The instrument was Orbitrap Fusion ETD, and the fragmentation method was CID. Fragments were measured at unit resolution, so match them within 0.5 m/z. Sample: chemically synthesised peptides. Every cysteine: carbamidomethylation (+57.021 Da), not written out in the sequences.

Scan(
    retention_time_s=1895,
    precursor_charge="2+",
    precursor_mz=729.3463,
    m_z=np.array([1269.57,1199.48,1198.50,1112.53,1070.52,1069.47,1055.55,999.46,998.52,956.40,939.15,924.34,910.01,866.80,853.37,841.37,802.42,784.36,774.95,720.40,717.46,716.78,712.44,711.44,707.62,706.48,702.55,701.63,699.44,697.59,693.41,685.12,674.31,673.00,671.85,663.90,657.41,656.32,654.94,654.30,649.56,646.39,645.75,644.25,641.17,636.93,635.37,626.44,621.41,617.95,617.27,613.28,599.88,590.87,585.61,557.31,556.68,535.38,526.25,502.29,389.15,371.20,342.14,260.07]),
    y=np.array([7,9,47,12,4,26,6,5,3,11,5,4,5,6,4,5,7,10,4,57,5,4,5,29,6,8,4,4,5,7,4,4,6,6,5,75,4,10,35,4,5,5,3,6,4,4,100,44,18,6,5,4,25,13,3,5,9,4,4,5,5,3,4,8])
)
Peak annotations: y3 +AGL 260.07, y4 +E 389.15, y5 +L 502.29, y6 +D 617.27, y7 +G 674.31, y8 +Q 802.42, y10 +PR 1055.55, y11 +G 1112.53, y11++ 556.68, y12++ +E 621.41, y13++ +T 671.85, b6 656.32, b7 +Q 784.36, b8 +G 841.37, b9 +D 956.40, b10 +L 1069.47, b11 +E 1198.50, b11++ 599.88, b12 +A 1269.57, b12++ 635.37, b13++ +G 663.90, y4-H2O 371.20, b11-H2O++ 590.87, b12-H2O++ 626.44, b13-H2O++ 654.94, precursor-H2O++ 720.40, b6 isotope 657.41, b10 isotope 1070.52, b11 isotope 1199.48
Leading candidate: DTEGPRQGDLEAGL - firm
Modifications: none; Calculated monoisotopic mass: 1456.6794 Da; Intensity explained: 75%; Cleavages seen: 12 of 13; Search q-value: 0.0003; Measured neutral mass: 1456.678 Da